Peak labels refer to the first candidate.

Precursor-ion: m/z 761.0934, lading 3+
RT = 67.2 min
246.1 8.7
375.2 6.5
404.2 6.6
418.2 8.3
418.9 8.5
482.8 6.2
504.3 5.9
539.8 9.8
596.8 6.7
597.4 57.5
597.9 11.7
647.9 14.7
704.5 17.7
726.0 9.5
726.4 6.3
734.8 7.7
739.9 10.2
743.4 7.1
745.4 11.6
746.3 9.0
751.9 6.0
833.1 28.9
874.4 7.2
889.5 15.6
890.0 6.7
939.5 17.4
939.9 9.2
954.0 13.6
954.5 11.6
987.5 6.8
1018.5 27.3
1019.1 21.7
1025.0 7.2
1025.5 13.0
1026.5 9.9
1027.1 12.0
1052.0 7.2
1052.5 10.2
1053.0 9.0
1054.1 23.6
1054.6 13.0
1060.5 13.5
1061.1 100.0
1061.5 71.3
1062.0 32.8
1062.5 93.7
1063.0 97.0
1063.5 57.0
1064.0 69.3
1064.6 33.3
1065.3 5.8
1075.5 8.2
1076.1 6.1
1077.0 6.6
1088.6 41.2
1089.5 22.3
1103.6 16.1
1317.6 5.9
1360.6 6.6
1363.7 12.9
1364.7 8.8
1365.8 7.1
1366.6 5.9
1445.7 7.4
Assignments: y2 +AR (246.1); y3 +E (375.2); y4 +E (504.3); y6 +QL (745.4); y7 +E (874.4); y8 +L (987.5); y9 +T (1088.6); y11 +ND (1317.6); y13 +GA (1445.7); y14^2 +K(tmtpro) (939.5); b1 +(tmtpro)-V (404.2); b2^2 +K(tmtpro) (418.9); b4^2 +GA (482.8); b5^2 +N (539.8); b6^2 +D (597.4); b7^2 +T (647.9); b8^2 +L (704.5); b10^2 +EQ (833.1); b11^2 +L (889.5); b12^2 +E (954.0); b13^2 +E (1018.5); b14^2 +A (1054.1); y9 13C (1089.5)
Best candidate: (tmtpro)-VK(tmtpro)GANDTLEQLEEAR
Estimated probability: 99%
Calculated monoisotopic mass: 2280.2571 Da | Mass error: +0.6 ppm | Share of listed intensity explained: 30% | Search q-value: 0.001 | Protein's organism: Streptomyces formicae | Order taken from the database: G3-A4

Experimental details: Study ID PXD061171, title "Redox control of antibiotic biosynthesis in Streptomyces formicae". Species of origin: Streptomyces formicae. Conditions of this sample: material: whole-cell biomass; medium: SFM agar; time: 5 days growth. The protease used was trypsin. Note that the data were acquired on Orbitrap Eclipse with CID fragmentation. Expect fragment mass errors of up to 0.5 m/z.